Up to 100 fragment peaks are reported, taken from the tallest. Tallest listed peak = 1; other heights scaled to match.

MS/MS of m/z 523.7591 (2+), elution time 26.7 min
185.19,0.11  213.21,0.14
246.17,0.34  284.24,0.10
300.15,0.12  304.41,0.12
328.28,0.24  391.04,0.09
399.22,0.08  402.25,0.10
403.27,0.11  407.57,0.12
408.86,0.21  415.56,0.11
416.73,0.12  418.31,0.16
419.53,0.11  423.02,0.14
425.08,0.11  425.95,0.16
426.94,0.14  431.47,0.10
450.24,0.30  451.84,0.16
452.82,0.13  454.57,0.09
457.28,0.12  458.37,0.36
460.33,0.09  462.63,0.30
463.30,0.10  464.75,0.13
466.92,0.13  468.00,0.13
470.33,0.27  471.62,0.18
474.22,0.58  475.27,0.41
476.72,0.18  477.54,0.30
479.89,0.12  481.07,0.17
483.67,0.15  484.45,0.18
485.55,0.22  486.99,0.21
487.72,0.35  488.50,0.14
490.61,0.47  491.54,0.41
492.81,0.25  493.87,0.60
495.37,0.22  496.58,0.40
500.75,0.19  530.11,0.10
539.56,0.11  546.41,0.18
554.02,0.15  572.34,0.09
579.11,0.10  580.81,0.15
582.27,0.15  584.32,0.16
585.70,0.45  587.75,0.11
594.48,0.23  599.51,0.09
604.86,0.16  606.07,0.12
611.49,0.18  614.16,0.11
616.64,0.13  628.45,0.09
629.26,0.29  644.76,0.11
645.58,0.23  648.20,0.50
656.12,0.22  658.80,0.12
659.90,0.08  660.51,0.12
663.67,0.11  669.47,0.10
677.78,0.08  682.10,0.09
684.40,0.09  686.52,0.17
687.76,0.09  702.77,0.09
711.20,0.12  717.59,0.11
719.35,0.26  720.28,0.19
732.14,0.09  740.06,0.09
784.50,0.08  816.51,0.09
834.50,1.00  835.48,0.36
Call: VLDAETGDAR, almost certain
Modifications: none
Formula: C42H71N13O18
Calculated monoisotopic mass: 1045.5040 Da
Cleavages seen: 6 of 9
Observed mass: 1045.504 Da
Stretches of unproven order: E5-T6, G7-D8, A9-R10
Peaks accounted for:
* 834.50 = y8+
* 474.22 = y9++
* 648.20 = y6+
* 835.48 = y8+ iso1
* 246.17 = y2+
* 629.26 = b6+
* 719.35 = y7+
* 328.28 = b3+
* 418.31 = y4+
* 213.21 = b2+
* 300.15 = a3+
* 185.19 = a2+
* 399.22 = b4+

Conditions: The analysed material came from Haloferax volcanii. Experimental condition: material: cytoplasmic extract, nickel affinity eluate; extract: His6-tag co-affinity isolation, tryptic digest. The proteins were cleaved with trypsin. Spectra were acquired by CID fragmentation; the instrument was LTQ Orbitrap Velos. Fragments were measured at unit resolution, so match them within 0.5 m/z.